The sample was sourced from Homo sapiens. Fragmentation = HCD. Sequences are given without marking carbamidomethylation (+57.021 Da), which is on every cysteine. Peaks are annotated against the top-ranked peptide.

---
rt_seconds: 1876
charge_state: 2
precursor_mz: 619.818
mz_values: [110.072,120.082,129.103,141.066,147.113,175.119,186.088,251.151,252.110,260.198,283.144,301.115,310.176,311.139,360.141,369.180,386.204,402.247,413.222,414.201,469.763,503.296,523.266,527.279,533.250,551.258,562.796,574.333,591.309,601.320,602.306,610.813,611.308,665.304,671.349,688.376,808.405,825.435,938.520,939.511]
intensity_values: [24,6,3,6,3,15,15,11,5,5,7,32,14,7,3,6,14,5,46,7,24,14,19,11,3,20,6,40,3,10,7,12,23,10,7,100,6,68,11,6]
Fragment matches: y1 175.119, y3 402.247, y4 503.296, y5 574.333, y6 688.376, y7 825.435, y7++ 413.222, y8 938.520, y8++ 469.763, y9++ 527.279, y10++ 562.796, y11++ 591.309, b3 186.088, b4 301.115, b5 414.201, b6 551.258, b7 665.304, y6-NH3 671.349, y7-NH3 808.405, b6-H2O 533.250, a5 386.204, a6 523.266, precursor-H2O++ 610.813, precursor-NH3++ 611.308, internal-LH 251.151, internal-HN 252.110, immonium H 110.072
Possible peptides:
1. GGADLHNATNLR (0.99)
Modifications: none
Calculated monoisotopic mass: 1237.6163 Da
Intensity explained: 87%
Cleavages seen: 10 of 11
Protein: Uncharacterized protein KIAA0930 (KIAA0930, Q6ICG6)
Position in protein: 337-348
Taxon: Homo sapiens
Order taken from the database: N10-L11